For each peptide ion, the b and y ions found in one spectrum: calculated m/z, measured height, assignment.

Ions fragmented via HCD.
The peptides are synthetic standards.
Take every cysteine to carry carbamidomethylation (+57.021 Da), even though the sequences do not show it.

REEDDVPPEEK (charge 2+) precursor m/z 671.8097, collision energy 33
147.113(24) "y1"
276.155(19) "y2"
286.151(3) "b2"
415.194(3) "b3"
421.188(5) "b7++"
502.251(19) "y4"
530.221(12) "b4"
599.304(62) "y5"
645.247(100) "b5"
698.372(14) "y6"
744.316(91) "b6"
841.369(8) "b7"
1067.464(26) "b9"
1196.507(13) "b10"

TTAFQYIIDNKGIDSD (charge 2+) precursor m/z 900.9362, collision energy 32
134.045(5) "y1"
203.103(40) "b2"
221.077(22) "y2"
274.140(73) "b3"
336.104(13) "y3"
421.208(32) "b4"
506.209(5) "y5"
549.267(23) "b5"
634.304(48) "y6"
712.330(35) "b6"
748.347(75) "y7"
825.414(12) "b7"
863.374(78) "y8"
976.458(100) "y9"
1089.542(63) "y10"
1252.606(57) "y11"
1352.684(8) "b12"
1380.664(15) "y12"
1465.769(3) "b13"
1527.733(8) "y13"
1598.770(7) "y14"

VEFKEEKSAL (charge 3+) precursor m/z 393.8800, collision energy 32
132.102(100) "y1"
203.139(42) "y2"
229.118(23) "b2"
290.171(8) "y3"
402.727(48) "y7++"
418.266(40) "y4"
476.261(25) "y8++"
489.251(5) "b8++"
540.782(8) "y9++"
547.309(28) "y5"
676.351(61) "y6"
804.446(43) "y7"

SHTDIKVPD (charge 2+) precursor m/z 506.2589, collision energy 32
225.098(36) "b2"
231.098(100) "y2"
326.146(5) "b3"
330.166(9) "y3"
391.214(2) "b7++"
441.173(13) "b4"
458.261(6) "y4"
462.743(3) "y8++"
554.257(18) "b5"
682.352(11) "b6"
781.420(17) "b7"
787.420(2) "y7"

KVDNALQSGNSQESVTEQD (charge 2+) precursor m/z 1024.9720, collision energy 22
228.171(5) "b2"
262.103(100) "y2"
343.198(8) "b3"
391.146(27) "y3"
457.241(5) "b4"
492.194(94) "y4"
528.278(15) "b5"
591.262(16) "y5"
641.362(52) "b6"
678.294(26) "y6"
686.329(6) "b13++"
729.845(8) "b14++"
769.420(66) "b7"
779.379(11) "b15++"
807.337(13) "y7"
829.903(21) "b16++"
856.452(24) "b8"
894.424(24) "b17++"
913.474(8) "b9"
935.395(8) "y8"
958.453(47) "b18++"
1022.427(10) "y9"
1027.517(19) "b10"
1114.549(10) "b11"
1136.470(3) "y10"
1193.492(10) "y11"
1242.607(18) "b12"
1280.524(24) "y12"
1371.650(26) "b13"
1408.582(16) "y13"
1458.682(10) "b14"
1521.666(5) "y14"
1557.750(58) "b15"
1592.703(2) "y15"
1658.798(18) "b16"
1787.841(16) "b17"

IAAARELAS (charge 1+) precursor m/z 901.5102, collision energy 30
185.128(16) "b2"
256.166(41) "b3"
327.203(25) "b4"
483.304(68) "b5"
612.346(25) "b6"
725.430(29) "b7"
796.468(100) "b8"

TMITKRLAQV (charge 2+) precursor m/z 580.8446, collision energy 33
118.086(2) "y1"
233.095(61) "b2"
246.145(3) "y2"
317.182(1) "y3"
346.180(7) "b3"
408.259(8) "y7++"
447.227(2) "b4"
458.276(2) "b8++"
464.801(28) "y8++"
522.305(5) "b9++"
530.321(14) "y9++"
586.367(13) "y5"
714.462(24) "y6"
731.423(4) "b6"
815.510(100) "y7"
844.507(4) "b7"
915.544(11) "b8"
928.594(87) "y8"
1043.603(2) "b9"
1059.634(4) "y9"

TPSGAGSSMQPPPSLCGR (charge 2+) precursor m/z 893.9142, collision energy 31
175.119(3) "y1"
199.108(5) "b2"
232.140(2) "y2"
343.161(3) "b4"
392.171(5) "y3"
414.198(5) "b5"
471.220(1) "b6"
505.255(1) "y4"
558.252(3) "b7"
645.284(3) "b8"
689.340(6) "y6"
776.324(3) "b9"
786.393(15) "y7"
843.390(3) "y17++"
883.445(100) "y8"
904.383(12) "b10"
1011.504(10) "y9"
1142.545(6) "y10"
1229.577(6) "y11"
1316.609(4) "y12"
1373.630(7) "y13"
1588.721(1) "y16"

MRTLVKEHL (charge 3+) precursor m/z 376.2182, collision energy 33
132.102(21) "y1"
195.102(6) "b3++"
251.644(1) "b4++"
263.653(2) "y4++"
269.161(91) "y2"
288.149(35) "b2"
313.187(4) "y5++"
389.197(80) "b3"
398.203(25) "y3"
429.747(6) "b7++"
498.276(32) "b8++"
502.281(100) "b4"
526.298(40) "y4"
601.349(15) "b5"
625.367(10) "y5"
729.444(7) "b6"
858.487(5) "b7"

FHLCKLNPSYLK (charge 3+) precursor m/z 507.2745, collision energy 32
147.113(39) "y1"
260.197(14) "y2"
285.135(100) "b2"
304.176(20) "y5++"
343.676(1) "b5++"
361.198(5) "y6++"
398.219(26) "b3"
400.218(7) "b6++"
423.260(10) "y3"
457.239(6) "b7++"
481.787(8) "y8++"
505.766(1) "b8++"
510.292(14) "y4"
549.282(11) "b9++"
558.249(15) "b4"
561.802(31) "y9++"
607.345(79) "y5"
618.344(39) "y10++"
630.813(11) "b10++"
686.344(9) "b5"
686.874(10) "y11++"
687.355(10) "b11++"
721.388(31) "y6"
799.428(8) "b6"
834.472(20) "y7"
913.471(6) "b7"
962.567(16) "y8"
1122.598(5) "y9"
1260.619(2) "b10"

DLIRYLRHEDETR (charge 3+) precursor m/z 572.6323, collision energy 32
175.119(33) "y1"
229.118(11) "b2"
276.167(100) "y2"
393.672(14) "y6++"
405.209(33) "y3"
465.780(26) "b7++"
471.723(3) "y7++"
498.303(4) "b4"
520.236(14) "y4"
528.265(11) "y8++"
598.830(21) "b9++"
609.797(16) "y9++"
649.279(11) "y5"
656.344(89) "b10++"
661.367(3) "b5"
720.865(83) "b11++"
771.389(16) "b12++"
774.451(3) "b6"
786.338(20) "y6"
930.552(3) "b7"